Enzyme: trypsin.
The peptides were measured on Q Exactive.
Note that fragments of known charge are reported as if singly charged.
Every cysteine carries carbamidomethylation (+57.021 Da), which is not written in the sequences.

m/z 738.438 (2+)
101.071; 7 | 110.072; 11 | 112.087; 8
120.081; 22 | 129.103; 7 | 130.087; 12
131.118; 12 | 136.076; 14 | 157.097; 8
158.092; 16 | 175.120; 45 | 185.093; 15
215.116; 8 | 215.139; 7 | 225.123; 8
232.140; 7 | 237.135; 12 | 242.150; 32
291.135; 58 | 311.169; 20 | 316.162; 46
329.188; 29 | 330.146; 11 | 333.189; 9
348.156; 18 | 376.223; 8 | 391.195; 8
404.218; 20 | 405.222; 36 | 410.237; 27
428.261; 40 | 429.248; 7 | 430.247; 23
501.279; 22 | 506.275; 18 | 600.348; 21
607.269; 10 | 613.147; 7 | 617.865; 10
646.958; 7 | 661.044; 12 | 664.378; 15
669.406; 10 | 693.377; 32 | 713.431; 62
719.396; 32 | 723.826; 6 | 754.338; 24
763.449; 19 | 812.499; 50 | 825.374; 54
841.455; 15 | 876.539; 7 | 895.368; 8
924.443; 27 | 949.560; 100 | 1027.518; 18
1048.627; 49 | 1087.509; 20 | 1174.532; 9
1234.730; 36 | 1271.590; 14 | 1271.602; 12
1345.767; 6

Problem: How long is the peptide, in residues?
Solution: A total of 14 residues.

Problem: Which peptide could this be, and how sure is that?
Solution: LQSVVHVLVATPGR
Confidence: secure, 98%
Other candidates: none close

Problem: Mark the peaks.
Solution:
y1 175.120
y2 232.140
y5 501.279
y6 600.348
y7 713.431
y8 812.499
y9 949.560
y10 1048.627
y12 1234.730
y12^2 617.865
b2 242.150
b6 664.378
b7 763.449
b8 876.539
y1-17 158.092
y2-17 215.116
y13-17 1345.767
b2-17 225.123
b3-18 311.169
b4-18 410.237
internal-VH 237.135
Q immonium 101.071
H immonium 110.072
R-17 immonium 112.087

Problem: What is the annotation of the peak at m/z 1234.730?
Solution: For m/z 1234.730, the assignment is y12: the last 12 residues (SVVHVLVATPGR), charge 1+.